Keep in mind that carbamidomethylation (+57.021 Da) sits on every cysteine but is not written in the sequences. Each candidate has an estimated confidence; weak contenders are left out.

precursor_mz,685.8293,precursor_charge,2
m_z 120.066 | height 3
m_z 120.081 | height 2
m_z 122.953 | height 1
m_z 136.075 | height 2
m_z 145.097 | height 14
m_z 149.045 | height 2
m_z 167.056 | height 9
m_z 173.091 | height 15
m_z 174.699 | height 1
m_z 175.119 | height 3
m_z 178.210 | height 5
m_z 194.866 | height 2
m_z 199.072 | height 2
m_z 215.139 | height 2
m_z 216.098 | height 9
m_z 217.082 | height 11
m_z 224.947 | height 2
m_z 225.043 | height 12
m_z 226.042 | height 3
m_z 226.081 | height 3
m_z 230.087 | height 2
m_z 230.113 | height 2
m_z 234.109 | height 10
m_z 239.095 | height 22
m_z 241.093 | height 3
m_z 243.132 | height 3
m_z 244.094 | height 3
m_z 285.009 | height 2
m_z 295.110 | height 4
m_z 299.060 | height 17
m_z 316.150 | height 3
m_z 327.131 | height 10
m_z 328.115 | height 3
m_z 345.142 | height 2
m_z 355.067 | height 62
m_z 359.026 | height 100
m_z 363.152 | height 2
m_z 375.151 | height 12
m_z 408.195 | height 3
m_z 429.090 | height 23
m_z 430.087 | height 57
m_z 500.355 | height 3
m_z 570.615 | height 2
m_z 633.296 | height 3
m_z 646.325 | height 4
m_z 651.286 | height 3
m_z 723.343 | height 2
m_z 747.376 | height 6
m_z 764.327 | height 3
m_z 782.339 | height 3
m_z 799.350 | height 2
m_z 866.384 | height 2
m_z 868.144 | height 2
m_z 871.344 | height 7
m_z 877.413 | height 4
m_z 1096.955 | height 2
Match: TASDIYMLLENT 99%
Modified residues: none
Molecular formula: C59H95N13O22S
Calculated monoisotopic mass: 1369.6435 Da
Precursor error: +0.4 ppm
Intensity explained: 19%
Organism: Trichoplusia ni
Observed mass: 1369.644 Da
Residues the ladder does not order: T1-A2, S3-D4, I5-M7
Labelled peaks:
m_z 120.066 | height 3 | assignment y1
m_z 120.081 | height 2 | assignment unassigned
m_z 122.953 | height 1 | assignment unassigned
m_z 136.075 | height 2 | assignment immonium Y
m_z 145.097 | height 14 | assignment a2
m_z 149.045 | height 2 | assignment unassigned
m_z 167.056 | height 9 | assignment unassigned
m_z 173.091 | height 15 | assignment b2
m_z 174.699 | height 1 | assignment unassigned
m_z 175.119 | height 3 | assignment unassigned
m_z 178.210 | height 5 | assignment unassigned
m_z 194.866 | height 2 | assignment unassigned
m_z 199.072 | height 2 | assignment unassigned
m_z 215.139 | height 2 | assignment unassigned
m_z 216.098 | height 9 | assignment y2-H2O
m_z 217.082 | height 11 | assignment y2-NH3
m_z 224.947 | height 2 | assignment unassigned
m_z 225.043 | height 12 | assignment unassigned
m_z 226.042 | height 3 | assignment unassigned
m_z 226.081 | height 3 | assignment unassigned
m_z 230.087 | height 2 | assignment unassigned
m_z 230.113 | height 2 | assignment unassigned
m_z 234.109 | height 10 | assignment y2
m_z 239.095 | height 22 | assignment unassigned
m_z 241.093 | height 3 | assignment unassigned
m_z 243.132 | height 3 | assignment unassigned
m_z 244.094 | height 3 | assignment unassigned
m_z 285.009 | height 2 | assignment unassigned
m_z 295.110 | height 4 | assignment unassigned
m_z 299.060 | height 17 | assignment unassigned
m_z 316.150 | height 3 | assignment unassigned
m_z 327.131 | height 10 | assignment unassigned
m_z 328.115 | height 3 | assignment unassigned
m_z 345.142 | height 2 | assignment y3-H2O
m_z 355.067 | height 62 | assignment unassigned
m_z 359.026 | height 100 | assignment unassigned
m_z 363.152 | height 2 | assignment y3
m_z 375.151 | height 12 | assignment b4
m_z 408.195 | height 3 | assignment unassigned
m_z 429.090 | height 23 | assignment unassigned
m_z 430.087 | height 57 | assignment unassigned
m_z 500.355 | height 3 | assignment unassigned
m_z 570.615 | height 2 | assignment unassigned
m_z 633.296 | height 3 | assignment b6-H2O
m_z 646.325 | height 4 | assignment unassigned
m_z 651.286 | height 3 | assignment unassigned
m_z 723.343 | height 2 | assignment unassigned
m_z 747.376 | height 6 | assignment unassigned
m_z 764.327 | height 3 | assignment b7-H2O
m_z 782.339 | height 3 | assignment b7
m_z 799.350 | height 2 | assignment unassigned
m_z 866.384 | height 2 | assignment y7-NH3
m_z 868.144 | height 2 | assignment unassigned
m_z 871.344 | height 7 | assignment unassigned
m_z 877.413 | height 4 | assignment b8-H2O
m_z 1096.955 | height 2 | assignment unassigned

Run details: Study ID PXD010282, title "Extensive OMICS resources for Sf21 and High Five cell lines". Species listed for the study: Spodoptera frugiperda and Trichoplusia ni. The sample: strain: High Five; material: cells; extract: tryptic peptides, high pH reversed-phase prefractionated; method: MaxQuant Andromeda peak list, HCD FTMS. Enzyme: trypsin. Note that fragments of known charge are reported as if singly charged.